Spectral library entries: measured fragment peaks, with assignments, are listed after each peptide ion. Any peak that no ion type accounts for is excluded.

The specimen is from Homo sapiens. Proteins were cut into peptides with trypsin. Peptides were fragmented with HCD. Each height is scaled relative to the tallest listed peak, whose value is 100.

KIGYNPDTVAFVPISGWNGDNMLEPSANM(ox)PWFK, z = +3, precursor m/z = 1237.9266
120.081 12 F immonium
129.103 8 y1-H2O
136.076 7 Y immonium
159.092 4 W immonium
183.149 8 PI-CO internal
211.145 4 PI internal
278.113 5 YN internal
294.181 6 y2
298.175 6 PIS internal
314.135 5 PDT internal
355.199 4 PISG internal
448.220 6 IGYN internal
517.208 5 PSANM(ox) internal
530.279 3 b10++
541.277 4 PISGW internal
547.261 6 y9++
559.288 7 b5-NH3
576.314 7 b5
577.314 33 y4
603.810 4 b11++
631.311 3 PDTVAF internal
655.318 9 PISGWN internal
724.349 5 y5
788.393 5 b7
838.393 7 y6
889.442 4 b8
909.426 4 y7
988.512 22 b9
996.459 4 y8
1029.516 35 y9-CH4SO
1059.547 15 b10
1075.500 4 y9-H2O
1093.515 100 y9
1158.561 8 y10-CH4SO
1172.047 13 y21-CH4SO++
1180.557 4 b22-NH3++
1195.533 5 y21-NH3++
1204.053 14 y21++
1204.548 25 y10-H2O
1206.623 19 b11
1222.559 26 y10
1232.254 4 precursor-NH3+++
1287.671 5 b12-H2O
1305.687 94 b12
1317.628 3 y11-H2O
1335.643 13 y11
1580.718 4 y13
1752.768 6 y15
1866.820 5 y16
P(correct): 99%